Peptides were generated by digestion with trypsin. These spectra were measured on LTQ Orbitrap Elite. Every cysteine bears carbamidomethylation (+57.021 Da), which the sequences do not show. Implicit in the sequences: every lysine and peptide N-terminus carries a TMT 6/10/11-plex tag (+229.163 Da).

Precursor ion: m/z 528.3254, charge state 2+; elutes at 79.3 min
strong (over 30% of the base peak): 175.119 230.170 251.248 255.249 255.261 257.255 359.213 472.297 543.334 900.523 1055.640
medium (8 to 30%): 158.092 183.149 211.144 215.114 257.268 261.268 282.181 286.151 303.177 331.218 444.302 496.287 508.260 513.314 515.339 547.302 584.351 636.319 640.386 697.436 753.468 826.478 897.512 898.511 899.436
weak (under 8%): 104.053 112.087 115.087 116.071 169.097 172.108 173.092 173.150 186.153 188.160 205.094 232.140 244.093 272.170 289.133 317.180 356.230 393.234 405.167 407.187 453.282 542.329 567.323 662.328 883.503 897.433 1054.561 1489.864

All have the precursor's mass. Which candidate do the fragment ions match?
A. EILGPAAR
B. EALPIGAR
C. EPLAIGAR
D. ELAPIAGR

Best fit: D
b and y ion matches: 5 for A, 8 for B, 6 for C and 11 for D.

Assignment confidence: 0.99
What each peak is:
y1	175.119
y2	232.140
y3	303.177
y5	513.314
y6	584.351
y7	697.436
b1	359.213
b2	472.297
b3	543.334
b4	640.386
b5	753.468
y1-NH3	158.092
y2-NH3	215.114
y3-NH3	286.151
y5-NH3	496.287
y6-NH3	567.323
a1	331.218
a2	444.302
a3	515.339
p	1055.640
int(LAP)	282.181
imm(R-NH3)	112.087
cleaved tag	230.170